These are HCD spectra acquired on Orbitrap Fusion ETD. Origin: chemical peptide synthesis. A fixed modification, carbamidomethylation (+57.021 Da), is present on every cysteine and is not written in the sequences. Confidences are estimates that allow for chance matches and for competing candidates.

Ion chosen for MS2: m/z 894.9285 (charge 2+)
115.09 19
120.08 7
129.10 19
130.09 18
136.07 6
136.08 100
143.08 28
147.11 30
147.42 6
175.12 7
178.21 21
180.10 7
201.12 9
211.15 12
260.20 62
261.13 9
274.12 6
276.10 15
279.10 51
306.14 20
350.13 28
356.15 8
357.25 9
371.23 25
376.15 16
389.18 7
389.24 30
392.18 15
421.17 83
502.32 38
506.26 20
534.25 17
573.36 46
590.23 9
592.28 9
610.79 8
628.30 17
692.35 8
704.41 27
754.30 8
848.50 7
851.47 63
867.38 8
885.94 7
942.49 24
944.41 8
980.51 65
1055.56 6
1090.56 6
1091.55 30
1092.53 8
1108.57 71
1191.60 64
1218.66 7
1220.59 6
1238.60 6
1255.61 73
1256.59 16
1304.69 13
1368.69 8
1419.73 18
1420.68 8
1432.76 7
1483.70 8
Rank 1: AAYDIM(+15.99)QEFMALELK
Confidence in the match: 99%
Other candidates: none
Mods: oxidation on M6 | Share of listed intensity explained: 83% | Backbone bonds with an ion: 13 of 14 | Observed mass: 1787.842 Da
Fragment matches: y1 = 147.11, y2 = 260.20, y3 = 389.24, y4 = 502.32, y5 = 573.36, y6 = 704.41, y7 = 851.47, y8 = 980.51, y9 = 1108.57, y10 = 1255.61, y10 2+ = 628.30, y11 = 1368.69, y12 = 1483.70, b2 = 143.08, b3 = 306.14, b4 = 421.17, b5 = 534.25, y1-H2O = 129.10, y1-NH3 = 130.09, y3-H2O = 371.23, y9-H2O = 1090.56, y9-NH3 = 1091.55, y10-CH4SO = 1191.60, y11-CH4SO = 1304.69, y12-CH4SO = 1419.73, a2 = 115.09, a5 = 506.26, int IM(+15.99) = 261.13, int M(+15.99)Q = 276.10, int YD = 279.10, int AYD = 350.13, int DIM(+15.99) = 376.15, int IM(+15.99)Q = 389.18, int YDI = 392.18, imm F = 120.08, imm Y = 136.08, y10 iso1 = 1256.59